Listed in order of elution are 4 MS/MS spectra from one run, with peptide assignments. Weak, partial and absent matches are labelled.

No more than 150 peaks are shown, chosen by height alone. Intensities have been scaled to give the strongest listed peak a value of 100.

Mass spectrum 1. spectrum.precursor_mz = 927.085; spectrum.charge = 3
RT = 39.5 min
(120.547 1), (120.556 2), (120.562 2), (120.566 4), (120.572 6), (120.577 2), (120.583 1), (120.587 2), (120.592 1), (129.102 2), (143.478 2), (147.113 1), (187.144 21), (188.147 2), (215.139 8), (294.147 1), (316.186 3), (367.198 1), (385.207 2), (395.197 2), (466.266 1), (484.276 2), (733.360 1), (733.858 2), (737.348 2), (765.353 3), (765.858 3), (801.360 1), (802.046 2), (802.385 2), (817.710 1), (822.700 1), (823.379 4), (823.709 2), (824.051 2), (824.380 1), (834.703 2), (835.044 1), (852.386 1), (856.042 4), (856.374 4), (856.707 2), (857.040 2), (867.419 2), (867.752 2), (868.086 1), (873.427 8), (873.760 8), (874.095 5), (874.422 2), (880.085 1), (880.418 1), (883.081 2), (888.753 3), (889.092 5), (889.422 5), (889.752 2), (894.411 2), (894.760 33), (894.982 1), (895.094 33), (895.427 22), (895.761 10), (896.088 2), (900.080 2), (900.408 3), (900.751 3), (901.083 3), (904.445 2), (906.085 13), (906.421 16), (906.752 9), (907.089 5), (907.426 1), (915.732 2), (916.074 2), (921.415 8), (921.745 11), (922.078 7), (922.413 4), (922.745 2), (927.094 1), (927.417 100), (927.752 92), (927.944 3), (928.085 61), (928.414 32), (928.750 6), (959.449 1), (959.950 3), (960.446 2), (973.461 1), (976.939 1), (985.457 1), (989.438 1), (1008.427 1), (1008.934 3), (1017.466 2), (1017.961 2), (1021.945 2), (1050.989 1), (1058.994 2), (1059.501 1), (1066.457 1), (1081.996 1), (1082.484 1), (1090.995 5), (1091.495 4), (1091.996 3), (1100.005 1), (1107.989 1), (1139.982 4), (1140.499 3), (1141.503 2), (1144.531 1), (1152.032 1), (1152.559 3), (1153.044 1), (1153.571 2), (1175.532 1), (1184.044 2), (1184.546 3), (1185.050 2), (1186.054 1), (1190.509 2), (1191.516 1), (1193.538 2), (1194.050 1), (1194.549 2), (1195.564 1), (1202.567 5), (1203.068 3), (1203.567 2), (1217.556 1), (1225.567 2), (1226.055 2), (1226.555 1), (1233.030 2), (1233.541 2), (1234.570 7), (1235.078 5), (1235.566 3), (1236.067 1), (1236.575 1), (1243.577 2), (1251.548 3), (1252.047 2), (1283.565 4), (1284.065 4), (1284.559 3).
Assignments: 129.10 (y1-H2O), 147.11 (y1), 187.14 (a2), 188.15 (a2 M+1), 215.14 (b2), 294.15 (y2), 316.19 (b3), 385.21 (b4-H2O), 395.20 (y3), 484.28 (b5-H2O), 733.36 (y13-CH4SO++), 733.86 (y13-CH4SO++ M+1), 737.35 (y6), 765.35 (y13++), 765.86 (y13++ M+1), 852.39 (y7), 894.41 (parent-H3PO4+++), 921.42 (parent-NH3+++), 921.75 (parent-NH3+++ M+1), 922.08 (parent-NH3+++ M+2), 922.41 (parent-NH3+++ M+3), 959.45 (y16-H3PO4++), 989.44 (y8), 1008.43 (y16++), 1008.93 (y16++ M+1), 1021.95 (b17++), 1152.56 (b10-H3PO4), 1153.57 (b10-H3PO4 M+1), 1190.51 (y10), 1191.52 (y10 M+1)
Proposed peptide: TLTSVFDYRS[Phospho]PNKSNHDVNETM[Oxidation]K
How sure: high

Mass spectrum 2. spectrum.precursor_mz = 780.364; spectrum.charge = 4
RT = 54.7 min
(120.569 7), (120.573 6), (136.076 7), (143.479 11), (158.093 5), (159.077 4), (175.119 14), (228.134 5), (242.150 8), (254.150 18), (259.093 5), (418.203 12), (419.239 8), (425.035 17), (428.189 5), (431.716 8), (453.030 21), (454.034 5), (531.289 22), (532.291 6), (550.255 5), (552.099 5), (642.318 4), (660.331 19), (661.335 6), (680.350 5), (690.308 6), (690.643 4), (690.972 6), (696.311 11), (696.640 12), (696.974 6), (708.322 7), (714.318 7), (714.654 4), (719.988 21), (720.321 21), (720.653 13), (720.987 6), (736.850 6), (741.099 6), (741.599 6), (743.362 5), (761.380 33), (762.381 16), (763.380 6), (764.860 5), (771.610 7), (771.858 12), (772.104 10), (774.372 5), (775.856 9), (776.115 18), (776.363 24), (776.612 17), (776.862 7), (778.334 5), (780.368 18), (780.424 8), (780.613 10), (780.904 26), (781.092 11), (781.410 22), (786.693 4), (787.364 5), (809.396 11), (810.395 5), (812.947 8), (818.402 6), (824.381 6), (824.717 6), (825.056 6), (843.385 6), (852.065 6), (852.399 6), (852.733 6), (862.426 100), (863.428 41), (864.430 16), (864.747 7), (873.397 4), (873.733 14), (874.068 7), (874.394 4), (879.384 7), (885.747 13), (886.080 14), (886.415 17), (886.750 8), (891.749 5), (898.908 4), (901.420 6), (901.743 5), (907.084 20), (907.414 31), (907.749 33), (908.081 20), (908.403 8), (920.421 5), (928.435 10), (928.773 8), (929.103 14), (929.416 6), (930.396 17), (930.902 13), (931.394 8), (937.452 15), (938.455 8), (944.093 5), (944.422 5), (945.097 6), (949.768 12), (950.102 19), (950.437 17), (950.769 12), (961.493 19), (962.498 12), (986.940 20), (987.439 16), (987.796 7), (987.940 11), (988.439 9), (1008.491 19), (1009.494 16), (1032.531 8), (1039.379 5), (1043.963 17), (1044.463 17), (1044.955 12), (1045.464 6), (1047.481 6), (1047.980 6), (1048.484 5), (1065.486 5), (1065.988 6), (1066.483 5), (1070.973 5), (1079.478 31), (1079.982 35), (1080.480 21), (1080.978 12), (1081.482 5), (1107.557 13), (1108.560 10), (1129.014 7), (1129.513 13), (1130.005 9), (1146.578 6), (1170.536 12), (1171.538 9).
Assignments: 158.09 (y1-NH3), 159.08 (b2), 175.12 (y1), 228.13 (int. NI), 242.15 (int. LQ), 254.15 (b3-H2O), 418.20 (y3), 431.72 (y7++), 531.29 (y4), 532.29 (y4 M+1), 642.32 (y5-H2O), 660.33 (y5), 661.34 (y5 M+1), 743.36 (y6-H2O), 761.38 (y6), 762.38 (y6 M+1), 763.38 (y6 M+2), 775.86 (parent-H2O++++), 776.12 (parent-NH3++++), 776.36 (parent-NH3++++ M+1), 776.61 (parent-NH3++++ M+2), 776.86 (parent-NH3++++ M+3), 824.38 (y21+++), 824.72 (y21+++ M+1), 825.06 (y21+++ M+2), 862.43 (y7), 863.43 (y7 M+1), 864.43 (y7 M+2), 873.40 (y22+++), 907.08 (y23+++), 907.41 (y23+++ M+1), 907.75 (y23+++ M+2), 908.08 (y23+++ M+3), 930.40 (b16++), 930.90 (b16++ M+1), 949.77 (y24+++), 950.10 (y24+++ M+1), 950.44 (y24+++ M+2), 950.77 (y24+++ M+3), 961.49 (y8), 962.50 (y8 M+1), 986.94 (b17++), 987.44 (b17++ M+1), 987.94 (b17++ M+2), 988.44 (b17++ M+3), 1032.53 (y9), 1043.96 (b18++), 1044.46 (b18++ M+1), 1070.97 (b19-NH3++), 1079.48 (b19++), 1079.98 (b19++ M+1), 1080.48 (b19++ M+2), 1080.98 (b19++ M+3), 1129.01 (b20++), 1129.51 (b20++ M+1), 1130.01 (b20++ M+2), 1146.58 (y10), 1170.54 (y20++)
Proposed peptide: GTLQTM[Oxidation]MAENIRDNTELNAVTTELQDR and a potassium ion in place of a proton (+37.956 Da), position not fixed by the fragments
How sure: low
Other possibilities: GTLQTMM[Oxidation]AENIRDNTELNAVTTELQDR + a potassium ion in place of a proton (+37.956 Da) (site open) (low)
Positional isomers that this scan does not fully resolve.

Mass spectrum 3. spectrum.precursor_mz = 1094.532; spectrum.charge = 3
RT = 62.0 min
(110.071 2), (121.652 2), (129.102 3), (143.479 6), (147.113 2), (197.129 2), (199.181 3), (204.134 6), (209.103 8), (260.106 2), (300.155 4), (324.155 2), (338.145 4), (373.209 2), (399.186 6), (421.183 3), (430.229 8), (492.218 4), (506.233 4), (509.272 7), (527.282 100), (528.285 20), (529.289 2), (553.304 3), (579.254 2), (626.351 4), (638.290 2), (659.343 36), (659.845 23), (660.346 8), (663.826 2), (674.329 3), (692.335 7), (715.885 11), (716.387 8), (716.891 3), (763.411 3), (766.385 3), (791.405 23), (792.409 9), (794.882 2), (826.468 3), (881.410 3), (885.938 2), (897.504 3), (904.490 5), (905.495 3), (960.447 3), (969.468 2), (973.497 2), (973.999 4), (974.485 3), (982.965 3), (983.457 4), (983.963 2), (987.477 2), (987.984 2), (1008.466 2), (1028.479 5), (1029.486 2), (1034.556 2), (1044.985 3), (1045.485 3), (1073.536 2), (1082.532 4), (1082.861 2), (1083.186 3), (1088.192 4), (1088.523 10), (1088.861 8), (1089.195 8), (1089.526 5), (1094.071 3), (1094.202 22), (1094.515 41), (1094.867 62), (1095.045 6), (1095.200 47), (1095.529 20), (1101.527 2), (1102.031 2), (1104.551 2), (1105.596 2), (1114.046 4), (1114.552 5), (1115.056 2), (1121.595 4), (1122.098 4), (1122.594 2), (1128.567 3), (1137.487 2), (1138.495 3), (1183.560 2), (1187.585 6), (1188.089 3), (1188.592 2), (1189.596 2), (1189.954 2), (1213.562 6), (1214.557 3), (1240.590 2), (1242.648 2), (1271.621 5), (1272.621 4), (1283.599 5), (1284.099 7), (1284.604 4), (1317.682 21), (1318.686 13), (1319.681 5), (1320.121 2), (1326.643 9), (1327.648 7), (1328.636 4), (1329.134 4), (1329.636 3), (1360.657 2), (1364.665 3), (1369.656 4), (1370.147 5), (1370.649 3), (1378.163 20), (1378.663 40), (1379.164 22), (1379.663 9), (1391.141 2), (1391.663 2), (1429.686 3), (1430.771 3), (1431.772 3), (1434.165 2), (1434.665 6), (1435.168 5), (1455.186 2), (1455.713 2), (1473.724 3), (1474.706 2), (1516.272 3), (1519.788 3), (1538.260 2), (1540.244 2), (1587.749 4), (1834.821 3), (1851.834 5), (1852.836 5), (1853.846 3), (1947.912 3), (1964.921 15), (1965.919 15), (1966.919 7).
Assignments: 110.07 (immonium H), 129.10 (y1-H2O), 147.11 (y1), 197.13 (int. VP), 204.13 (y2), 209.10 (b2), 324.16 (int. PPE), 338.15 (b3), 421.18 (int. PDAH), 430.23 (y4), 492.22 (int. PDAHA), 506.23 (b5-H2O), 509.27 (y5-H2O), 527.28 (y5), 528.29 (y5 M+1), 529.29 (y5 M+2), 553.30 (y11++), 579.25 (int. PDAHAS), 626.35 (y6), 638.29 (b6), 659.34 (y13++), 659.85 (y13++ M+1), 660.35 (y13++ M+2), 663.83 (b12++), 715.89 (y14++), 716.39 (y14++ M+1), 716.89 (y14++ M+2), 766.39 (b7), 826.47 (y8), 881.41 (b8), 897.50 (y9), 969.47 (y18-H2O++), 982.97 (b17++), 1028.48 (b9), 1029.49 (b9 M+1), 1034.56 (y10), 1088.52 (parent-H2O+++), 1088.86 (parent-H2O+++ M+1), 1089.20 (parent-H2O+++ M+2), 1089.53 (parent-H2O+++ M+3), 1105.60 (y11), 1213.56 (b11), 1214.56 (b11 M+1), 1317.68 (y13), 1318.69 (y13 M+1), 1319.68 (y13 M+2), 1320.12 (b24-NH3++), 1326.64 (b12), 1327.65 (b12 M+1), 1369.66 (b25-NH3++), 1370.15 (b25-NH3++ M+1), 1370.65 (b25-NH3++ M+2), 1378.16 (b25++), 1378.66 (b25++ M+1), 1379.16 (b25++ M+2), 1379.66 (b25++ M+3), 1430.77 (y14), 1431.77 (y14 M+1), 1455.71 (b13-H2O), 1473.72 (b13), 1587.75 (b14), 1834.82 (b16-NH3), 1851.83 (b16), 1852.84 (b16 M+1), 1853.85 (b16 M+2), 1964.92 (b17), 1965.92 (b17 M+1), 1966.92 (b17 M+2)
Proposed peptide: AHESVNKDFGQIFNC[Trioxidation]LLPDAHASLVPPEGK
How sure: high

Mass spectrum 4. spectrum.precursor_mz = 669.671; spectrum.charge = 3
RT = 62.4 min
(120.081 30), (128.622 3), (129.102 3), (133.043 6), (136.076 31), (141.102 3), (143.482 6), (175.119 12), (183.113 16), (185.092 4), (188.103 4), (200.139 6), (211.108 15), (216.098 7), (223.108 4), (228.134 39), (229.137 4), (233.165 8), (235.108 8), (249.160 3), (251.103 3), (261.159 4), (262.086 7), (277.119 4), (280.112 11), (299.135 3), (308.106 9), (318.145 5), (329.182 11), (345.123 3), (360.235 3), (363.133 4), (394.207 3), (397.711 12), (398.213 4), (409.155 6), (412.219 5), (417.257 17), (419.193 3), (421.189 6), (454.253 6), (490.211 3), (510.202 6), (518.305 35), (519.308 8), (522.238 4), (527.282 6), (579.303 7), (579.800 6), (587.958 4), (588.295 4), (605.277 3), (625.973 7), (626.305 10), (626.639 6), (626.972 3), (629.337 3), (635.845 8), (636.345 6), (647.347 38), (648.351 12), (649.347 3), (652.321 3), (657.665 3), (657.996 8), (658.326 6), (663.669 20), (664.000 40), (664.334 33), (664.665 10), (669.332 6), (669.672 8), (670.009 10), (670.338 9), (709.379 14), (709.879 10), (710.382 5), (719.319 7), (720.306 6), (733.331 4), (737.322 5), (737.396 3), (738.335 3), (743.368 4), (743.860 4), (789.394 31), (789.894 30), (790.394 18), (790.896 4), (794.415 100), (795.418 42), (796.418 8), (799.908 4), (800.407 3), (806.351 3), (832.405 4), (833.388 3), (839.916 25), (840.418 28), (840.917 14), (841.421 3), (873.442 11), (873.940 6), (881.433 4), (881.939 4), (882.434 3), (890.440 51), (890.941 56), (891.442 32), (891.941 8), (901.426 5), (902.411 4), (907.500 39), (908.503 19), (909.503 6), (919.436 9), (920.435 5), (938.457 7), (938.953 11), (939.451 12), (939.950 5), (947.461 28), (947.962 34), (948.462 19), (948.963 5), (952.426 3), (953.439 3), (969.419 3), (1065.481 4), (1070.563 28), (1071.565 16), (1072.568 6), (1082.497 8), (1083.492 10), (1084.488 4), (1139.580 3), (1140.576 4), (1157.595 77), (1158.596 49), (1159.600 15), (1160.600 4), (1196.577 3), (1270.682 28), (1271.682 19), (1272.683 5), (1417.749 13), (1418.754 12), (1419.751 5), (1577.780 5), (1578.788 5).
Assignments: 120.08 (immonium F), 133.04 (immonium C(cam)), 136.08 (immonium Y), 175.12 (y1), 188.10 (int. NT-CO), 200.14 (a2), 211.11 (b2-NH3), 216.10 (int. NT), 223.11 (int. SY-CO), 228.13 (b2), 229.14 (b2 M+1), 233.17 (int. FI-CO), 251.10 (int. SY), 261.16 (int. FI), 262.09 (int. TC[Carbamidomethyl]), 277.12 (int. FE), 280.11 (int. C[Carbamidomethyl]F-CO), 308.11 (int. C[Carbamidomethyl]F), 329.18 (b3), 345.12 (int. TTC[Carbamidomethyl]-H2O), 360.24 (y2), 363.13 (int. TTC[Carbamidomethyl]), 397.71 (y6++), 398.21 (y6++ M+1), 409.16 (int. TC[Carbamidomethyl]F), 412.22 (b4-H2O), 417.26 (y3), 421.19 (int. C[Carbamidomethyl]FI), 454.25 (y7++), 510.20 (int. TTC[Carbamidomethyl]F), 518.31 (y4), 519.31 (y4 M+1), 522.24 (int. TC[Carbamidomethyl]FI), 579.30 (y9++), 579.80 (y9++ M+1), 629.34 (y5-H2O), 635.85 (y10++), 636.35 (y10++ M+1), 647.35 (y5), 648.35 (y5 M+1), 663.67 (parent-H2O+++), 664.00 (parent-NH3+++), 664.33 (parent-NH3+++ M+1), 664.67 (parent-NH3+++ M+2), 669.67 (parent+++), 670.01 (parent+++ M+1), 670.34 (parent+++ M+2), 709.38 (y11++), 709.88 (y11++ M+1), 710.38 (y11++ M+2), 719.32 (b6-H2O), 720.31 (b6-NH3), 737.32 (b6), 789.39 (y12++), 789.89 (y12++ M+1), 790.39 (y12++ M+2), 790.90 (y12++ M+3), 794.42 (y6), 795.42 (y6 M+1), 796.42 (y6 M+2), 832.41 (b7-H2O), 833.39 (b7-NH3), 839.92 (y13++), 840.42 (y13++ M+1), 840.92 (y13++ M+2), 841.42 (y13++ M+3), 881.43 (y14-H2O++), 881.94 (y14-H2O++ M+1), 882.43 (y14-H2O++ M+2), 890.44 (y14++), 890.94 (y14++ M+1), 891.44 (y14++ M+2), 891.94 (y14++ M+3), 907.50 (y7), 908.50 (y7 M+1), 909.50 (y7 M+2), 919.44 (b8-H2O), 920.44 (b8-H2O M+1), 938.46 (y15-H2O++), 938.95 (y15-NH3++), 939.45 (y15-NH3++ M+1), 939.95 (y15-NH3++ M+2), 947.46 (y15++), 947.96 (y15++ M+1), 948.46 (y15++ M+2), 948.96 (y15++ M+3), 1070.56 (y8), 1071.57 (y8 M+1), 1072.57 (y8 M+2), 1082.50 (b9-H2O), 1083.49 (b9-NH3), 1084.49 (b9-NH3 M+1), 1139.58 (y9-H2O), 1140.58 (y9-NH3), 1157.60 (y9), 1158.60 (y9 M+1), 1159.60 (y9 M+2), 1160.60 (y9 M+3), 1270.68 (y10), 1271.68 (y10 M+1), 1272.68 (y10 M+2), 1417.75 (y11), 1418.75 (y11 M+1), 1419.75 (y11 M+2), 1577.78 (y12), 1578.79 (y12 M+1)
Proposed peptide: INTTC[Carbamidomethyl]FISYIFETGK[Carbamidomethyl]R
How sure: high

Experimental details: Sampled organism(s): Caenorhabditis elegans. The study asks how the C. elegans dosage compensation condensin IDC is recruited to the X chromosomes and identifies SDC-3 as an adaptor binding the DPY-27 elbow. Purified recombinant condensin IDC subcomplexes and SDC-3 fragments were cross-linked with BS3 and analysed by cross-linking mass spectrometry to support cryo-EM structural modelling. Experimental condition: treatment: BS3 cross-linking; dose: 0.5 mM BS3; extract: in-gel trypsin digest of cross-linked bands. Digestion of the proteins employed trypsin. For these measurements the instrument was Orbitrap Ascend.